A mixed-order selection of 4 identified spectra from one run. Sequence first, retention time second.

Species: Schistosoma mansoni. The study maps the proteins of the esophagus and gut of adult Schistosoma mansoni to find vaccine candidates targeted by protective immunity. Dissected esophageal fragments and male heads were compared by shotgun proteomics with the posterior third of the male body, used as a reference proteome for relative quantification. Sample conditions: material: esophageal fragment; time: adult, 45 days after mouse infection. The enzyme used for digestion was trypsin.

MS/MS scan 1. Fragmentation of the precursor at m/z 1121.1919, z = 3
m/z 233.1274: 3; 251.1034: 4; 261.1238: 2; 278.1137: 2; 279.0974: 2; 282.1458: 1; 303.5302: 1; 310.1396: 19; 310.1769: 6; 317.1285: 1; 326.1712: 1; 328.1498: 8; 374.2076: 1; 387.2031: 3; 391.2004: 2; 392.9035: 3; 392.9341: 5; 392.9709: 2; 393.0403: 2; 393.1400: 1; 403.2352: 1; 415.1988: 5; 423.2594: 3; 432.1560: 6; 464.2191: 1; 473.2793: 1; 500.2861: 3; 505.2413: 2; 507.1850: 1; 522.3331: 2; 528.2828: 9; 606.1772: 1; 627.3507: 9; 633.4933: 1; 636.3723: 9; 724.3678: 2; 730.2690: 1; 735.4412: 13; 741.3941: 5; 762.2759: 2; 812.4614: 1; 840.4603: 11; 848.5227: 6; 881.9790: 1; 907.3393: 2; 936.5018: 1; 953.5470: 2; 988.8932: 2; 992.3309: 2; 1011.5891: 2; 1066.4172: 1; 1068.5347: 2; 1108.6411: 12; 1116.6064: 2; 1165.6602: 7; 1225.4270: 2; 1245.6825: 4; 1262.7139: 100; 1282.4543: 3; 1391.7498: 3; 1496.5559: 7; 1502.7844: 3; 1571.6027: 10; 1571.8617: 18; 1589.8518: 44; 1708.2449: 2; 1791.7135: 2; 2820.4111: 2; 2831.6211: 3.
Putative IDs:
#1 INYNDN[Deamidated]GDGTC[Carbamidomethyl]GVDYLPTEPGPYIVNVLYK (prob. 90%)
Peak assignments:
m/z 310.1769: y(2)
m/z 423.2594: y(3)
m/z 522.3331: y(4)
m/z 636.3723: y(5)
m/z 735.4412: y(6)
m/z 848.5227: y(7)
m/z 1011.5891: y(8)
m/z 1108.6411: y(9)
m/z 1165.6602: y(10)
m/z 1262.7139: y(11)
m/z 1391.7498: y(12)
m/z 1589.8518: y(14)
m/z 391.2004: b(3)
m/z 505.2413: b(4)
m/z 907.3393: b(8)
m/z 1225.4270: b(11)
m/z 1282.4543: b(12)
m/z 1496.5559: b(14)
m/z 1245.6825: y(11)-NH3
m/z 1571.8617: y(14)-H2O
m/z 233.1274: int PY-CO
m/z 251.1034: int DY-CO
m/z 261.1238: int PY
m/z 278.1137: int NY
m/z 279.0974: int DY
m/z 310.1396: int PTE-H2O
m/z 317.1285: int C[Carbamidomethyl]GV
m/z 328.1498: int PTE
m/z 374.2076: int YLP
m/z 393.1400: int YND
m/z 415.1988: int PGPY
m/z 432.1560: int C[Carbamidomethyl]GVD
m/z 507.1850: int NYND
m/z 528.2828: int PGPYI
m/z 627.3507: int PGPYIV
Retention time: 78.4 min

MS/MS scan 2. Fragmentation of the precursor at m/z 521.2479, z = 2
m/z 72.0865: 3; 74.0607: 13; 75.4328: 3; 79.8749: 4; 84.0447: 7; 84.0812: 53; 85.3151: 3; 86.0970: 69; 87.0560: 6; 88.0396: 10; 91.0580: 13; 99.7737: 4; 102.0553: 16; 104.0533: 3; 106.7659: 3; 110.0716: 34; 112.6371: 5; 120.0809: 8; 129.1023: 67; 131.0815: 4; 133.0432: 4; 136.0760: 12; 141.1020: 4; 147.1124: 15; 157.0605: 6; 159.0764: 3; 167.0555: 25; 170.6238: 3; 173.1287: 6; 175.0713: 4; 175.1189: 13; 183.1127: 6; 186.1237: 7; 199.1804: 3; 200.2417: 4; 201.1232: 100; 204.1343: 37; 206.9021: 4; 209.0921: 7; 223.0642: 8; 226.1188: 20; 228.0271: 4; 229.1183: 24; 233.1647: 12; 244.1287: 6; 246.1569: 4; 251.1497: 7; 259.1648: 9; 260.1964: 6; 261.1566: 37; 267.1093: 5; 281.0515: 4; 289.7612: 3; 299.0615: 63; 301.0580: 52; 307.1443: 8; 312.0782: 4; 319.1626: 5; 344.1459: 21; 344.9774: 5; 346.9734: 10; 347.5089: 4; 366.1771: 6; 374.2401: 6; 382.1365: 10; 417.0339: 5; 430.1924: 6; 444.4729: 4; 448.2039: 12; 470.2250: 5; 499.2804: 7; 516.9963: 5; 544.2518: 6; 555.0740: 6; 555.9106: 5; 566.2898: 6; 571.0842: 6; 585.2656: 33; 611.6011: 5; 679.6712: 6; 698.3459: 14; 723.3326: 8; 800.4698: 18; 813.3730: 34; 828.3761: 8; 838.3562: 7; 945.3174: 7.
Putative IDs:
#1 DLDLHEN[Deamidated]GK (prob. 99%)
Peak assignments:
m/z 147.1124: y(1)
m/z 204.1343: y(2)
m/z 319.1626: y(3)
m/z 448.2039: y(4)
m/z 585.2656: y(5)
m/z 698.3459: y(6)
m/z 813.3730: y(7)
m/z 229.1183: b(2)
m/z 344.1459: b(3)
m/z 723.3326: b(6)
m/z 838.3562: b(7)
m/z 129.1023: y(1)-H2O
m/z 186.1237: y(2)-H2O
m/z 430.1924: y(4)-H2O
m/z 88.0396: a(1)
m/z 201.1232: a(2)
m/z 366.1771: int DLH
m/z 382.1365: int HEN[Deamidated]
m/z 84.0447: Imm-E-H2O
m/z 84.0812: Imm-K-NH3
m/z 86.0970: Imm-L/I
m/z 102.0553: Imm-E
m/z 110.0716: Imm-H
Retention time: 26.8 min

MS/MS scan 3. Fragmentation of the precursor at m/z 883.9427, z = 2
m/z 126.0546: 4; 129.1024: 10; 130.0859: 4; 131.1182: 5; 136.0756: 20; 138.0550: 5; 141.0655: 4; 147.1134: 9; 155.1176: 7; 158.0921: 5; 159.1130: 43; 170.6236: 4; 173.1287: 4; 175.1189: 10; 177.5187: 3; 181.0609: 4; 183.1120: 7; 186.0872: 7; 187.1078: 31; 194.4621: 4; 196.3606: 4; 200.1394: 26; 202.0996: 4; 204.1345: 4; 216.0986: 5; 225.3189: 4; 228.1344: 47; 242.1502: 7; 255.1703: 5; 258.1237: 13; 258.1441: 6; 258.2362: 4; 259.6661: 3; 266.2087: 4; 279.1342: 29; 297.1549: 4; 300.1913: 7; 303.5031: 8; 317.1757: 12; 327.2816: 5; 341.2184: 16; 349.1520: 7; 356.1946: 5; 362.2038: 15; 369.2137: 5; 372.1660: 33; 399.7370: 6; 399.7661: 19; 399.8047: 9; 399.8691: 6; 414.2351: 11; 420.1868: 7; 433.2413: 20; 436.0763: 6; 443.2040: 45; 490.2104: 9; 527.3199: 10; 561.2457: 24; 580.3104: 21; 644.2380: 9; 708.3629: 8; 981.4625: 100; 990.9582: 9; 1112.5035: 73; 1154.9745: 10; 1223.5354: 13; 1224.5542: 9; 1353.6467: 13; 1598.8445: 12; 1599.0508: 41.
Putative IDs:
#1 SVINLQMGTN[Deamidated]QFASQK (prob. 90%)
Peak assignments:
m/z 147.1134: y(1)
m/z 362.2038: y(3)
m/z 433.2413: y(4)
m/z 580.3104: y(5)
m/z 708.3629: y(6)
m/z 981.4625: y(9)
m/z 1112.5035: y(10)
m/z 1353.6467: y(12)
m/z 187.1078: b(2)
m/z 300.1913: b(3)
m/z 414.2351: b(4)
m/z 527.3199: b(5)
m/z 129.1024: y(1)-H2O
m/z 130.0859: y(1)-NH3
m/z 258.1441: y(2)-NH3
m/z 1223.5354: y(11)-NH3
m/z 159.1130: a(2)
m/z 341.2184: int INL
m/z 356.1946: int NLQ
Retention time: 54.1 min

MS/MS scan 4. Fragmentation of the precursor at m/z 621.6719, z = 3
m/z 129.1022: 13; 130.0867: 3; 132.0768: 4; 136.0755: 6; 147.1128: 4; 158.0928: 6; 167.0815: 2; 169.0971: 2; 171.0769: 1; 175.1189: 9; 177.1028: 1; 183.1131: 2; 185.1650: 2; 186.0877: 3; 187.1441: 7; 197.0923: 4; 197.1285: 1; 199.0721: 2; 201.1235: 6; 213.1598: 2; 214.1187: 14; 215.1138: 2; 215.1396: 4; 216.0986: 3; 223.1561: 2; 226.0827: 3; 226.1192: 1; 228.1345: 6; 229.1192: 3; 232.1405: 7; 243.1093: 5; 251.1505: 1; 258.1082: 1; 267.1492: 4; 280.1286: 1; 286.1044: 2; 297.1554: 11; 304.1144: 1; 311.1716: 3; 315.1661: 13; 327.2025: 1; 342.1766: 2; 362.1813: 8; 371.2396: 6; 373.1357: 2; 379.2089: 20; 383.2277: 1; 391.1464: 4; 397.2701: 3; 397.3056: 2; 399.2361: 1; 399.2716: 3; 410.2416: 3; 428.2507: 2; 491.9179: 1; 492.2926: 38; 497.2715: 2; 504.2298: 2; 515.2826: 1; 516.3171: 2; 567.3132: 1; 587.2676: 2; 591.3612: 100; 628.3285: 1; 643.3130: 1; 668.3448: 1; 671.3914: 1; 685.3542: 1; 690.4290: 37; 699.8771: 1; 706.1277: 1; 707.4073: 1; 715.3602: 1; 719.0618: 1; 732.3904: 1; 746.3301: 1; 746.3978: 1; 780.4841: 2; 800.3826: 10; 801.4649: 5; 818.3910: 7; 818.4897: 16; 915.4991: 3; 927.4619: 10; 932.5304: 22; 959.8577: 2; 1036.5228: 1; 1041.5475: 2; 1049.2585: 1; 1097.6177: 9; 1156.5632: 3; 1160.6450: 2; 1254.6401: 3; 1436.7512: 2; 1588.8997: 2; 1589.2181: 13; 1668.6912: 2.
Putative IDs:
#1 VNTLSSTDINQVVLFGR (prob. 99%)
Peak assignments:
m/z 175.1189: y(1)
m/z 232.1405: y(2)
m/z 379.2089: y(3)
m/z 492.2926: y(4)
m/z 591.3612: y(5)
m/z 690.4290: y(6)
m/z 818.4897: y(7)
m/z 932.5304: y(8)
m/z 1160.6450: y(10)
m/z 214.1187: b(2)
m/z 315.1661: b(3)
m/z 428.2507: b(4)
m/z 515.2826: b(5)
m/z 818.3910: b(8)
m/z 158.0928: y(1)-NH3
m/z 215.1138: y(2)-NH3
m/z 362.1813: y(3)-NH3
m/z 801.4649: y(7)-NH3
m/z 915.4991: y(8)-NH3
m/z 197.0923: b(2)-NH3
m/z 297.1554: b(3)-H2O
m/z 410.2416: b(4)-H2O
m/z 497.2715: b(5)-H2O
m/z 685.3542: b(7)-H2O
m/z 800.3826: b(8)-H2O
m/z 1254.6401: b(12)-H2O
m/z 183.1131: int LS-H2O
m/z 185.1650: int VL-CO
m/z 187.1441: int TL-CO
m/z 197.1285: int TL-H2O
m/z 201.1235: int LS
m/z 213.1598: int VL
m/z 215.1396: int TL
m/z 216.0986: int NT
m/z 228.1345: int IN
m/z 229.1192: int DI
m/z 243.1093: int NQ
m/z 286.1044: int STD-H2O
m/z 304.1144: int STD
m/z 327.2025: int QVV
m/z 342.1766: int NQV
m/z 391.1464: int SSTD
Retention time: 63.4 min